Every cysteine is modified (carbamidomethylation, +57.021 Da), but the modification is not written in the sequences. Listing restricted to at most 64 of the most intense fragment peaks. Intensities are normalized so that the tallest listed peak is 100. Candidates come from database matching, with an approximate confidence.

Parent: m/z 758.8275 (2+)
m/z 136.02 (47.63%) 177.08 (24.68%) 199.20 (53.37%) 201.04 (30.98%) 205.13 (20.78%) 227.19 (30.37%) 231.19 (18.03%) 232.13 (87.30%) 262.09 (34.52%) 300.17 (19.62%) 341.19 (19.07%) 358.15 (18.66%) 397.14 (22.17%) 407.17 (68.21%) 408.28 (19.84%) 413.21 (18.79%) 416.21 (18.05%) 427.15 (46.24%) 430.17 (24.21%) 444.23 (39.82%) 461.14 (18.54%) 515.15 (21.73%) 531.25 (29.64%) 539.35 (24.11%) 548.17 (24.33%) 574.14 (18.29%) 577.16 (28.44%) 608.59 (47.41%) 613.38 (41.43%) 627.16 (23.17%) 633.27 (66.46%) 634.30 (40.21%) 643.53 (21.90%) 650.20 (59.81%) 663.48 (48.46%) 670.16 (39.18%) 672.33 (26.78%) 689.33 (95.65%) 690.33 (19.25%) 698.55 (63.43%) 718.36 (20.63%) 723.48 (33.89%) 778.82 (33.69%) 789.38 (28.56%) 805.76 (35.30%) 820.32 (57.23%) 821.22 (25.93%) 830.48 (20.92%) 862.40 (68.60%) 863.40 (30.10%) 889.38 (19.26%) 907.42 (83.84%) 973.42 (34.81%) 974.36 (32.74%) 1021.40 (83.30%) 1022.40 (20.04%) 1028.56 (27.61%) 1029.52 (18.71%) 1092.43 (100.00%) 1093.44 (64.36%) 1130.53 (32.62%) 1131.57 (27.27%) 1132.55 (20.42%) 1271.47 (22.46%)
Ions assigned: {"Imm-Y": 136.02, "a2": 177.08, "b2": 205.13, "y2": 232.13, "b3": 262.09, "a4": 397.14, "b4-18": 407.17, "b4-18 isotope": 408.28, "y4": 444.23, "y5": 531.25, "y7-17": 672.33, "y7": 689.33, "y7 isotope": 690.33, "y8": 820.32, "y8 isotope": 821.22, "y9-18": 889.38, "y9": 907.42, "y10": 1021.40, "y10 isotope": 1022.40, "y11": 1092.43, "y11 isotope": 1093.44}
Interpretation: GFGYANSMGTSPDGR [almost certain, 99%]
Modifications: none
Monoisotopic mass: 1515.6412 Da
Share of listed intensity explained: 42%
Bonds covered: 10 of 14
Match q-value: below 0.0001

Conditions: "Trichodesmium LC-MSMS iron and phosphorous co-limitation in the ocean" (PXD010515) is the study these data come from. The sample under study is from Trichodesmium erythraeum IMS101. Sample details: strain: IMS101. The protein sample was treated with trypsin for digestion. Instrument for these spectra: Orbitrap Fusion. Fragment tolerance: 0.5 m/z.